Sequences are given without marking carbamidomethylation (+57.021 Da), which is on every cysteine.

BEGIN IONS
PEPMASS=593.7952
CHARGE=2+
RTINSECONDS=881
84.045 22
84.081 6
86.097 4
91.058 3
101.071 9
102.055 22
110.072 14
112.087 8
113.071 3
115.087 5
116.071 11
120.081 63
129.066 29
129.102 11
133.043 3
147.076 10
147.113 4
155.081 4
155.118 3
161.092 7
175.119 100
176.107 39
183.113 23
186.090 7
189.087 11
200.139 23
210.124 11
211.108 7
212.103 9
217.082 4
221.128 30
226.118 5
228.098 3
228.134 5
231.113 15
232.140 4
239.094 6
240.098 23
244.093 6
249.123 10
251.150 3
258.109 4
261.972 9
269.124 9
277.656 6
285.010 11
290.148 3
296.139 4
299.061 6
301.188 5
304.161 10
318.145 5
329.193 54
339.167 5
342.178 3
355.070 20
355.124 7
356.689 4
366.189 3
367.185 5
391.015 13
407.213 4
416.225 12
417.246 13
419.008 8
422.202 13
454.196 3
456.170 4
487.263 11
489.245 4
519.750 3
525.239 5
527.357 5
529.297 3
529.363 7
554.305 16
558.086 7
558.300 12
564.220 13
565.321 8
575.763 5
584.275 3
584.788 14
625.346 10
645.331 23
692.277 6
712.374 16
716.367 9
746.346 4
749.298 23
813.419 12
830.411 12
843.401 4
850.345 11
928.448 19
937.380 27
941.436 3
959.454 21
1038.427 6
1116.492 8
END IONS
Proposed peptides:
1) QVENASAAGPSR (prob. 99%)
Theoretical neutral mass: 1185.5738 Da
Precursor error: +1.7 ppm
Share of listed intensity explained: 30%
Backbone bonds with an ion: 8 of 11
Order not shown by the fragments: Q1-V2, G9-S11
Interpreted peaks: imm E-H2O = 84.045, a1+ = 101.071, imm E = 102.055, imm R-NH3 = 112.087, y1+ = 175.119, a2+ = 200.139, b2-H2O+ = 210.124, b2-NH3+ = 211.108, internal AGP = 226.118, b2+ = 228.134, b3-H2O+ = 339.167, y3-NH3+ = 342.178, y4+ = 416.225, b4-NH3+ = 454.196, y5+ = 487.263, y6+ = 558.300, precursor-H2O++ = 584.788, y7+ = 645.331, y8+ = 716.367, y9+ = 830.411, y10-H2O+ = 941.436, y10+ = 959.454
Likely interfering peptide: FTSTGQCNDR [z=2] - b2+ = 249.123, y2+ = 290.148, y4+ = 564.220, y5+ = 692.277, y6+ = 749.298, y7+ = 850.345, y8+ = 937.380, y9+ = 1038.427

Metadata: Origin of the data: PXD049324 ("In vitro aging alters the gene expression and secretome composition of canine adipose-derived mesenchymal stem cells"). The biological material was derived from Canis lupus familiaris. The study asks how in vitro aging (serial passaging) of canine adipose-derived mesenchymal stem cells changes their gene expression and secretome. Conditioned serum-free medium was collected from cells of six donors at passages 3 and 6 and analysed by LC-MS/MS proteomics. Sample conditions: strain: adipose-derived mesenchymal stem cells; material: secretome (conditioned culture medium); health: healthy donor; medium: serum-free DMEM low glucose, 48 h; extract: TCA/deoxycholate protein precipitation, trypsin digest. Digestion was done with trypsin. Data acquired on Q Exactive Plus.